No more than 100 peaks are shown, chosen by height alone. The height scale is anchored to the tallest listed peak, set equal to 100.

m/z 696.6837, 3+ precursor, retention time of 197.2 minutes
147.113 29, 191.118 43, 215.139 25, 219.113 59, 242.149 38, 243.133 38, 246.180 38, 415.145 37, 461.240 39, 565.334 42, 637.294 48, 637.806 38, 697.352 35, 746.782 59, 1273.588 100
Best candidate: AFLELQLPSDDMYTAFVK - high, 90%
Chemical formula: C97H146N20O29S | Bonds covered: 6 of 17 | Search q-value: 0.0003 | Order taken from the database: A1-F2, L3-E4, L5-L7, P8-Y13, T14-F16
Ions assigned: 147.113 (y1), 191.118 (a2), 215.139 (internal-LE-CO), 219.113 (b2), 242.149 (internal-LQ), 243.133 (internal-LE), 246.180 (y2), 415.145 (internal-PSDD), 461.240 (b4), 565.334 (y5), 637.294 (y11^2), 1273.588 (y11)

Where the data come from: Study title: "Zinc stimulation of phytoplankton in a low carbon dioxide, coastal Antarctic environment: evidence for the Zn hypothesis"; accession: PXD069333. Biomass on GFF filters; SDS extraction with 95 °C heating, reduction, alkylation, trypsin digestion; 2 µg injected on UltiMate 3000 RSLCnano with online two-dimensional active modulation, Orbitrap Fusion DDA, 240 min; some runs repeated with high AGC target. Recorded for this sample: organism: marine phytoplankton community (marine metagenome); material: seawater particulate biomass on GFF filter; setting: coastal Antarctic surface ocean, shipboard incubation. Digestion was done with trypsin. Spectrometer: Orbitrap Fusion.